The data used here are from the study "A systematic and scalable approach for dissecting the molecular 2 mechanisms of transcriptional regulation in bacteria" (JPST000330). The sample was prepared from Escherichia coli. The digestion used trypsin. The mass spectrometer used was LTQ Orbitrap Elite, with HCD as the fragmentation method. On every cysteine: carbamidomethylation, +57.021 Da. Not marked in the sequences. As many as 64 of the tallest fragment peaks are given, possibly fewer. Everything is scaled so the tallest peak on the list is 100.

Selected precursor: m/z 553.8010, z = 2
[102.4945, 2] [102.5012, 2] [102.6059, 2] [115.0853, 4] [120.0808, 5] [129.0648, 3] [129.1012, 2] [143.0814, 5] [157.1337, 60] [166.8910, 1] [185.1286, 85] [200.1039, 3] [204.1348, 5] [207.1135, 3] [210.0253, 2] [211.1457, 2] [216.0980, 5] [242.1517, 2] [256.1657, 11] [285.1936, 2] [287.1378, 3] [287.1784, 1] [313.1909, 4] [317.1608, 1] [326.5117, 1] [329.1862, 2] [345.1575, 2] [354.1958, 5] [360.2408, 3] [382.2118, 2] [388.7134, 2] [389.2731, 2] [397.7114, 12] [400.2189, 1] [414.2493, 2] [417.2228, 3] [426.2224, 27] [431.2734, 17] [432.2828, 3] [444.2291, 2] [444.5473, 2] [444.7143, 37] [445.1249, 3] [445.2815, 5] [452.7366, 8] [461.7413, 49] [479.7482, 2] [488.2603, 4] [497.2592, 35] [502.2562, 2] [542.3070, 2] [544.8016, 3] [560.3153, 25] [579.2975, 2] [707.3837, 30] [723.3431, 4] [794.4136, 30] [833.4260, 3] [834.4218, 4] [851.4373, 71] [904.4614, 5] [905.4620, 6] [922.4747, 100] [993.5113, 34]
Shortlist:
1. LAAGSFEARGK (0.99)
Monoisotopic mass: 1105.5880 Da
Precursor mass error: -0.5 ppm
Explained intensity: 86%
Order not fixed by the main ion series: A8-R9, G10-K11
Assigned peaks:
| m/z | ion |
|---|---|
| 115.0853 | int AA-CO |
| 120.0808 | immonium F |
| 129.0648 | int AG |
| 129.1012 | y(1)-H2O+ |
| 143.0814 | int AA |
| 157.1337 | a(2)+ |
| 185.1286 | b(2)+ |
| 200.1039 | int AAG |
| 204.1348 | y(2)+ |
| 216.0980 | int AGS |
| 256.1657 | b(3)+ |
| 285.1936 | a(4)+ |
| 287.1378 | int AAGS |
| 313.1909 | b(4)+ |
| 354.1958 | y(6)++ |
| 382.2118 | b(5)-H2O+ |
| 397.7114 | y(7)++ |
| 400.2189 | b(5)+ |
| 414.2493 | y(4)-NH3+ |
| 426.2224 | y(8)++ |
| 431.2734 | y(4)+ |
| 432.2828 | y(4)+ isotope |
| 452.7366 | y(9)-H2O++ |
| 461.7413 | y(9)++ |
| 497.2592 | y(10)++ |
| 542.3070 | y(5)-H2O+ |
| 544.8016 | parent-H2O++ |
| 560.3153 | y(5)+ |
| 707.3837 | y(6)+ |
| 794.4136 | y(7)+ |
| 833.4260 | y(8)-H2O+ |
| 851.4373 | y(8)+ |
| 904.4614 | y(9)-H2O+ |
| 922.4747 | y(9)+ |
| 993.5113 | y(10)+ |